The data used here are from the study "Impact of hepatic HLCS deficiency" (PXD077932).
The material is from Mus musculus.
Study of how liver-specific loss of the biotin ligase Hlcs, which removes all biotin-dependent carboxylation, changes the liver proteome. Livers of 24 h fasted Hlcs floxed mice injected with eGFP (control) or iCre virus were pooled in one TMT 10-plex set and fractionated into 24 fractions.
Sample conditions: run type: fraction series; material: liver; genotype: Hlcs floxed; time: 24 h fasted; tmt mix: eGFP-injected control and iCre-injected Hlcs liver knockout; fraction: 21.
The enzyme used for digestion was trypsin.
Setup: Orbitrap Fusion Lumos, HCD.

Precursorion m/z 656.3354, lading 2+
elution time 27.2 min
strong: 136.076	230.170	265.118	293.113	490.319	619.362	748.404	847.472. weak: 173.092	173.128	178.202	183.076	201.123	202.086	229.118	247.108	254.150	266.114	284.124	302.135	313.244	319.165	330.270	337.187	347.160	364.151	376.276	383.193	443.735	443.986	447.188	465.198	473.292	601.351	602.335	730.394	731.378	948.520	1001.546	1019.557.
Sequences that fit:
1) YEATVEENK[TMT6plex] | firm
PTMs: a TMT 6/10/11-plex tag on K9; Chemical formula: C54[13C]4H91N12[15N]O21; Explained intensity: 92%; Bond coverage: 7 of 8; Source protein: c-Myc-binding protein (Mycbp, Q9EQS3); Protein positions: 76-84; Organism: Mus musculus; Precursor neutral mass: 1310.656 Da; Order taken from the database: Y1-E2
Peaks accounted for:
376.276 y1
490.319 y2
619.362 y3
748.404 y4
847.472 y5
948.520 y6
1019.557 y7
293.113 b2
364.151 b3
465.198 b4
473.292 y2-NH3
601.351 y3-H2O
602.335 y3-NH3
730.394 y4-H2O
731.378 y4-NH3
1001.546 y7-H2O
447.188 b4-H2O
265.118 a2
173.092 int AT
173.128 int TV-CO
201.123 int TV
229.118 int VE
284.124 int EAT-H2O
302.135 int EAT
136.076 imm(Y)
230.170 whole tag